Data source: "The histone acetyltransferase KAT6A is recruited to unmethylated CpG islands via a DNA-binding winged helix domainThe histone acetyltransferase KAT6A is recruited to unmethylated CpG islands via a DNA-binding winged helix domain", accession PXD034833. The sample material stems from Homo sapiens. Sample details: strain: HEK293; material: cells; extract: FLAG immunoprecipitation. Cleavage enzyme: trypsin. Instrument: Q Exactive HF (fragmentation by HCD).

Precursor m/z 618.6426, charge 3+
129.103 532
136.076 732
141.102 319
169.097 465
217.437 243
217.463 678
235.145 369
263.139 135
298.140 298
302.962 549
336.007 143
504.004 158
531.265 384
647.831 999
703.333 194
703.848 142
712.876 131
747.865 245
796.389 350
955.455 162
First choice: VYPAEPELQSHQASAAR
Confidence in the match: probable, 90%
Modified residues: none; Molecular formula: C80H124N24O27; Theoretical neutral mass: 1852.9068 Da; Share of listed intensity explained: 66%; Bonds covered: 4 of 16; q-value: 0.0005; Measured neutral mass: 1852.906 Da
Assigned peaks: 647.831 -> y12++, 136.076 -> imm Y, 169.097 -> internal PA, 531.265 -> y15+++, 235.145 -> a2, 796.389 -> y15++, 141.102 -> internal PA-CO, 298.140 -> internal PAE, 747.865 -> y14++, 703.333 -> y13-H2O++, 955.455 -> y9, 703.848 -> y13-NH3++, 263.139 -> b2